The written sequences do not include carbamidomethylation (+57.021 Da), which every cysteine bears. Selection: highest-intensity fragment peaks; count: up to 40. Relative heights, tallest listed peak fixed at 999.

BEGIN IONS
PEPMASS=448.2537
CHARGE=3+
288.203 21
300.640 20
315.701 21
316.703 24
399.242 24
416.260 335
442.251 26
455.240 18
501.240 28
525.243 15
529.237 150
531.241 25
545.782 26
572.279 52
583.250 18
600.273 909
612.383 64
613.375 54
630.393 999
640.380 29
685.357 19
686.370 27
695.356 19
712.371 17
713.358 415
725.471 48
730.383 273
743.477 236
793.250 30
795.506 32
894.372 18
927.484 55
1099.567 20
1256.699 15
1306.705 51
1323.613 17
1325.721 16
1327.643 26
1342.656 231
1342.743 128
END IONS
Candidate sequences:
1. NREEAIK(+86.04)QLR - 90%
Elemental formula: C56H99N19O19
Mass error: +2.1 ppm
Cleavages seen: 5 of 9
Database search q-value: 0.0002
Protein: Myosin-9 (Myh9, Q8VDD5)
Residues: 1632-1641
Measured neutral mass: 1341.739 Da
Order taken from the database: N1-E4, L9-R10
Peak labels:
y2 288.203
b5^2+ 300.640
y4^2+ 315.701
y3 416.260
precursor-H2O^3+ 442.251
b7-H2O^2+ 455.240
a4 501.240
b4 529.237
a5 572.279
b5-NH3 583.250
b5 600.273
y4-H2O 612.383
y4 630.393
b6 713.358
y5 743.477
b7 927.484
precursor 1342.743

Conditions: The sample comes from Mus musculus. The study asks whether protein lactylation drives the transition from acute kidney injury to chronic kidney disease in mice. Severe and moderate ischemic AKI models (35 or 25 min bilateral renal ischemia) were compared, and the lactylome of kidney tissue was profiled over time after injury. Conditions of this sample: material: kidney. The proteins had been digested by trypsin. MS instrument: timsTOF Pro. Where isotope peaks gave a fragment's charge, it was converted to its singly charged m/z.